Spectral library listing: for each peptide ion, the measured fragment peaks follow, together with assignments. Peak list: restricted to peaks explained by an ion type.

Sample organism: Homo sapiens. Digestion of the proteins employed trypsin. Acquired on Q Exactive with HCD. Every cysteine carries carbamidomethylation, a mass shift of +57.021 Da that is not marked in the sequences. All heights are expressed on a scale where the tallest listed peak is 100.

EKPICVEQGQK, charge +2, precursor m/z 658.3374
101.071 ... 6 imm(Q); 102.055 ... 3 a1;
129.102 ... 100 y1-H2O; 130.086 ... 5 y1-NH3;
133.043 ... 5 imm(C(cam)); 147.113 ... 17 y1;
183.149 ... 16 int(PI-CO); 211.144 ... 9 int(PI);
240.134 ... 76 b2-H2O; 258.145 ... 7 b2;
332.192 ... 6 y3; 371.177 ... 3 int(PIC);
450.268 ... 2 b4-H2O; 460.250 ... 6 y4;
468.285 ... 2 b4; 529.768 ... 77 y9(2+);
589.294 ... 7 y5; 593.815 ... 11 y10(2+);
649.337 ... 43 parent-H2O(2+); 688.364 ... 7 y6;
848.393 ... 23 y7; 856.415 ... 2 b7;
961.477 ... 6 y8; 1058.527 ... 63 y9
Estimated confidence: 0.99

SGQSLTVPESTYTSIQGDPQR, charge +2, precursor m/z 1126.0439
175.119 ... 3 y1; 273.119 ... 9 b3;
284.160 ... 4 int(SLT-H2O); 302.170 ... 2 int(SLT);
342.139 ... 3 b4-H2O; 360.150 ... 4 b4;
400.230 ... 26 y3; 445.240 ... 3 a5;
455.224 ... 10 b5-H2O; 473.235 ... 7 b5;
556.272 ... 13 b6-H2O; 572.276 ... 5 y5;
574.283 ... 7 b6; 645.356 ... 2 a7;
655.340 ... 30 b7-H2O; 673.350 ... 9 b7;
700.336 ... 6 y6; 789.871 ... 5 y14(2+);
813.424 ... 2 y7; 839.408 ... 2 y15(2+);
900.455 ... 4 y8; 1001.499 ... 4 y9;
1164.565 ... 4 y10; 1265.611 ... 3 y11;
1352.641 ... 4 y12; 1560.731 ... 2 y14-H2O;
1561.716 ... 2 y14-NH3; 1578.739 ... 100 y14;
1677.807 ... 8 y15; 1778.854 ... 7 y16
Estimated confidence: 0.99